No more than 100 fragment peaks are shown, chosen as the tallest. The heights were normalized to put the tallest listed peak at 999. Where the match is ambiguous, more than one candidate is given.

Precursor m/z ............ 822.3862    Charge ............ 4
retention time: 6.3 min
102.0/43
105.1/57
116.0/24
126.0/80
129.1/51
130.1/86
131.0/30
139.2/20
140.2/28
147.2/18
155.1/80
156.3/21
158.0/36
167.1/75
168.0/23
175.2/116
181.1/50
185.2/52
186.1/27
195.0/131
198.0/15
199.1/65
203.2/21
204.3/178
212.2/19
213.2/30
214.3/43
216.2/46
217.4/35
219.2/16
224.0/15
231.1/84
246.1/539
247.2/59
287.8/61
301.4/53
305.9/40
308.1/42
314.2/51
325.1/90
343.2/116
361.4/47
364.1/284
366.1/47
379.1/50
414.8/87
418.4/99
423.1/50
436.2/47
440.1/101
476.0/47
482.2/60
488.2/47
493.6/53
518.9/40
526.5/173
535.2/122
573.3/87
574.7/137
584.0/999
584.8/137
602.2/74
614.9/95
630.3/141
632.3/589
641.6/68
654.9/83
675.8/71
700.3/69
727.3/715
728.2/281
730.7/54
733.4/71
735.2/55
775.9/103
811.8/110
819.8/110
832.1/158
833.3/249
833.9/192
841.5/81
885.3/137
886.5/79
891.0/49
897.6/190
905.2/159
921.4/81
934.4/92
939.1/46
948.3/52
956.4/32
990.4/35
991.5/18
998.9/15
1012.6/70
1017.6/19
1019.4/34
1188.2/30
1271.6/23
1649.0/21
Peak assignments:
y1+ +R: 175.2
y2+ +A: 246.1
y3++ +D: 181.1
y5+ +PD: 573.3
y6+ +G: 630.3
y7+ +P: 727.3
y7++: 364.1
y8++ +T: 414.8
y9+ +G: 885.3
y11++ +PS: 535.2
y12++ +P: 584.0
y16++: 811.8
b2+ +SQ: 216.2
b6+: 602.2
b13++: 733.4
b15++ +AE: 833.3
b16++ +Q: 897.6
b18++ +TE: 1012.6
y3-H2O+: 343.2
b2-NH3+: 199.1
b24-H2O++: 1271.6
y13++ or b17+++: 632.3
y7+ isotope: 728.2
Candidate: SQGEAEREEVPRPAEQTEPPPSGTPGPDDAR, secure
Elemental formula: C135H212N42O54
Calculated mass: 3285.5134 Da
Precursor error: +0.7 ppm
Explained intensity: 52%
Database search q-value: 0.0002
Stretches of unproven order: S1-Q2, G3-E6, R7-P13, A14-E15, T17-E18, P21-S22, P27-D28

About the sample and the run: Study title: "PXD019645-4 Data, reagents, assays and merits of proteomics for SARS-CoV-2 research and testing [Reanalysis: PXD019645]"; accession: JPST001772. Proteolysis was carried out with trypsin. These spectra were measured on Orbitrap Fusion Lumos. Fragment masses are of low resolution, good to about 0.5 m/z.